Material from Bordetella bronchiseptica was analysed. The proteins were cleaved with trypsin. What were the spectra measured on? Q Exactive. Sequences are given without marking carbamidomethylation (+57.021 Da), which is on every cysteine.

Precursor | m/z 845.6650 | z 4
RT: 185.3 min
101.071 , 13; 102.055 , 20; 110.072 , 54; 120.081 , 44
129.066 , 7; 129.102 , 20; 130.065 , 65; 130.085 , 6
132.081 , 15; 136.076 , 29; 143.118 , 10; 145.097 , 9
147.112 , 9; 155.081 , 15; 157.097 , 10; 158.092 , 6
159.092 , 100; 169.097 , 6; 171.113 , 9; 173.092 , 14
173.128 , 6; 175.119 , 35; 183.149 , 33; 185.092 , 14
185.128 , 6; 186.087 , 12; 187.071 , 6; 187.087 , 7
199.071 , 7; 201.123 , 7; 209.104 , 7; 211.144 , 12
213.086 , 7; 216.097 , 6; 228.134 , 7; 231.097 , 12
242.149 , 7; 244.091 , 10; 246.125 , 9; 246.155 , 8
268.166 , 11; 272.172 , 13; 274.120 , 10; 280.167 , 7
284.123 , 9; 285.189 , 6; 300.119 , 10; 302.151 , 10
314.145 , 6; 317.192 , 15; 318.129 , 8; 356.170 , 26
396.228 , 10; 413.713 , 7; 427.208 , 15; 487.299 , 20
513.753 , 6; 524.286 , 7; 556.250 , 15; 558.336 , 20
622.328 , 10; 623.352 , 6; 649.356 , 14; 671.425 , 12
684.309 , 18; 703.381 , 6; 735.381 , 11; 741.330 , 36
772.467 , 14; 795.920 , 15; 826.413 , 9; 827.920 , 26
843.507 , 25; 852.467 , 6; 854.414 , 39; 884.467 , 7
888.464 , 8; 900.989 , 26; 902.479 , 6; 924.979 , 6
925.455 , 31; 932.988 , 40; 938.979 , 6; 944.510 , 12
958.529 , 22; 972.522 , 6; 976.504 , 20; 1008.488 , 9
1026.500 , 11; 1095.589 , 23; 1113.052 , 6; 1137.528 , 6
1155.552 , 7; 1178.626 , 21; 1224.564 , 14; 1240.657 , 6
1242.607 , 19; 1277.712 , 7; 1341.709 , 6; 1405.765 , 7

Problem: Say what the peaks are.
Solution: immonium Q (101.071); immonium E (102.055); immonium H (110.072); immonium F (120.081); GA internal (129.066); GI-CO internal (143.118); AT-CO internal (145.097); AT-H2O internal (155.081); SP-CO internal (157.097); y1-NH3 (158.092); immonium W (159.092); GI internal (171.113); AT internal (173.092); y1 (175.119); PL-CO internal (183.149); SP internal (185.092); IA internal (185.128); QG internal (186.087); DA internal (187.071); HA internal (209.104); PL internal (211.144); TE-H2O internal (213.086); GAV internal (228.134); TE internal (231.097); GIA internal (242.149); SW-CO internal (246.125); y2 (246.155); PLG internal (268.166); SW internal (274.120); TES-H2O internal (300.119); GQGA internal (314.145); y3 (317.192); TES internal (318.129); b3 (356.170); b4 (427.208); y5 (487.299); b10++ (513.753); b5 (556.250); y6 (558.336); y19+++ (622.328); y7 (671.425); b6 (684.309); y15-CH4SO++ (703.381); y15++ (735.381); b7 (741.330); y8 (772.467); y17-CH4SO++ (795.920); y17++ (827.920); y9 (843.507); y18-CH4SO++ (852.467); b8 (854.414); y18++ (884.467); y19-CH4SO++ (900.989); b9 (925.455); y19++ (932.988); y20-CH4SO++ (944.510); y10 (958.529); y20++ (976.504); b10-H2O (1008.488); b10 (1026.500); y11 (1095.589); y22++ (1113.052); b11-H2O (1137.528); b11 (1155.552); y12-CH4SO (1178.626); b12-H2O (1224.564)

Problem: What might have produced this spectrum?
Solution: AFHAEQGIATESWSPLGQGAVM(+15.99)HDATLAGIAAR (prob. 99%)

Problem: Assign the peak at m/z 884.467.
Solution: Ion: y18++. m/z: 884.467. Corresponds to the last 18 residues (LGQGAVMHDATLAGIAAR), charge 2+.

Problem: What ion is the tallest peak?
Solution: Peak m/z 159.092 -> immonium W: the immonium ion of tryptophan.